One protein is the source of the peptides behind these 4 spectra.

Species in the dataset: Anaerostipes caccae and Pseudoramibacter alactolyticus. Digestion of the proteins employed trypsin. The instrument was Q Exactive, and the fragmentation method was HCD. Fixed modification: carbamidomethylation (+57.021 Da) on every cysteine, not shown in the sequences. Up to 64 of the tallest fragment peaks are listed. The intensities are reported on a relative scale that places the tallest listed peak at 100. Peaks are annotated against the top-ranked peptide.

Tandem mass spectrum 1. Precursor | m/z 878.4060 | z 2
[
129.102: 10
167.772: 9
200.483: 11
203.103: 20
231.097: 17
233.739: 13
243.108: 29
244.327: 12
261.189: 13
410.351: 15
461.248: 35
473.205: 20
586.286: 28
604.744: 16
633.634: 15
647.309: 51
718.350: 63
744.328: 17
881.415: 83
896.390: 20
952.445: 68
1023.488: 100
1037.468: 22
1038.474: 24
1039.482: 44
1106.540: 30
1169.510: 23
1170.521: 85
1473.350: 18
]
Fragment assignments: 203.103: a2, 231.097: b2, 243.108: int. QN, 461.248: y4, 473.205: b4, 586.286: b5, 647.309: y6, 718.350: y7, 881.415: y8, 952.445: y9, 1023.488: y10, 1038.474: b9, 1170.521: y11
First choice: TEQNLM(+15.99)AAYAGESQAR
Confidence: almost certain

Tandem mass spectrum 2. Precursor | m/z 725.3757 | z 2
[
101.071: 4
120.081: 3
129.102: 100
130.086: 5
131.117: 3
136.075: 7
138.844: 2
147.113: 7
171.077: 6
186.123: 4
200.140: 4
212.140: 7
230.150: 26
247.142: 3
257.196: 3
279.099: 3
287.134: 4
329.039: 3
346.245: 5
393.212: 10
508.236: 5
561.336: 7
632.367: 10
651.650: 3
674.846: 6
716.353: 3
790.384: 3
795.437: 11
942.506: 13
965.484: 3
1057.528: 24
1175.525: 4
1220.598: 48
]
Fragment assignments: 101.071: imm(Q), 120.081: imm(F), 129.102: y1-18, 130.086: y1-17, 136.075: imm(Y), 147.113: y1, 200.140: int. AK, 212.140: b2-18, 230.150: b2, 257.196: y2-18, 279.099: int. YD, 287.134: int. ASQ, 346.245: y3, 393.212: b3, 508.236: b4, 561.336: y5, 632.367: y6, 674.846: y11^2, 795.437: y7, 942.506: y8, 1057.528: y9, 1175.525: b10, 1220.598: y10
First choice: TKYDFYASQAKK
Confidence: almost certain

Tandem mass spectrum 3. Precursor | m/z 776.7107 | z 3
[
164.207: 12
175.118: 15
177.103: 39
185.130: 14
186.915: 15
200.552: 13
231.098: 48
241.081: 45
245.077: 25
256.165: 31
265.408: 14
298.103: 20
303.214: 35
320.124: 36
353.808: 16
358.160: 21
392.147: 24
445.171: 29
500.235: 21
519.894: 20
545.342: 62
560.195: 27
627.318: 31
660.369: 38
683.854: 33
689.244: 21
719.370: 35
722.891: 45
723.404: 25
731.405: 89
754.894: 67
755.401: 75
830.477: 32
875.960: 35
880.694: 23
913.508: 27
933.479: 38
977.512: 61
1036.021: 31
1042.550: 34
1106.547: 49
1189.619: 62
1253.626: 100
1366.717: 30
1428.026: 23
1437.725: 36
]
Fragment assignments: 175.118: y1, 185.130: int. IA, 231.098: a2, 241.081: b2-18, 245.077: int. DE, 256.165: int. IAA, 298.103: b3-18, 303.214: y2, 320.124: int. GFD, 358.160: int. DEI, 392.147: int. FDE, 445.171: b4-18, 545.342: y4, 560.195: b5-18, 627.318: y10^2, 660.369: y5, 683.854: y11^2, 689.244: b6-18, 719.370: y12^2, 722.891: y13-64^2, 731.405: y6, 754.894: y13^2, 755.401: y13^2 M+1, 830.477: y7, 875.960: y15^2, 913.508: y8-64, 933.479: y16^2, 977.512: y8, 1042.550: y9-64, 1106.547: y9, 1189.619: y10-64, 1253.626: y10, 1366.717: y11, 1437.725: y12
First choice: EEGFDEIAALFEM(+15.99)VADIEKR
Confidence: almost certain

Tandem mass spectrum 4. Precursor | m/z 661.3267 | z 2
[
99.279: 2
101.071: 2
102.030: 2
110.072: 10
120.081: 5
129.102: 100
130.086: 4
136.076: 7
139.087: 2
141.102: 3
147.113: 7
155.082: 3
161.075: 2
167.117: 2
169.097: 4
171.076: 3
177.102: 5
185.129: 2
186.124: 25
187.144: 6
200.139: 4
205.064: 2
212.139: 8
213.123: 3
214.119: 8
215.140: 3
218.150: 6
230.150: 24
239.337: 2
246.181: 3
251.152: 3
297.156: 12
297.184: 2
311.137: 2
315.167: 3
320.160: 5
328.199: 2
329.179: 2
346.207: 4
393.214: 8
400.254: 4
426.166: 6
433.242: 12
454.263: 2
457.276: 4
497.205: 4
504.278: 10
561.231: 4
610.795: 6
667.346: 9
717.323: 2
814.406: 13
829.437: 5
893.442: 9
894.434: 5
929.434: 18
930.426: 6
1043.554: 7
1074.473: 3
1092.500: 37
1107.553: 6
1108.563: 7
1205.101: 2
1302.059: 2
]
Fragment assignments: 101.071: imm(Q), 120.081: imm(F), 129.102: y1-18, 130.086: y1-17, 136.076: imm(Y), 147.113: y1, 200.139: y2-18, 212.139: b2-18, 213.123: b2-17, 218.150: y2, 230.150: b2, 328.199: y3-18, 329.179: y3-17, 346.207: y3, 393.214: b3, 426.166: int. YDF, 433.242: y4, 497.205: int. DFYA, 504.278: y5, 610.795: y10^2, 667.346: y6, 814.406: y7, 929.434: y8, 1074.473: y9-18, 1092.500: y9
First choice: TKYDFYASQAK
Confidence: almost certain

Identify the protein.
Rubrerythrin (ANACAC_02855, B0MH93, Anaerostipes caccae).

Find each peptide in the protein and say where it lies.
TEQNLMAAYAGESQAR (9-24), TKYDFYASQAK (25-35), TKYDFYASQAKK (25-36), EEGFDEIAALFEMVADIEKR (99-118).

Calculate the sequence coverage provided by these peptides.
Sequence coverage: 48/179 residues, 27%.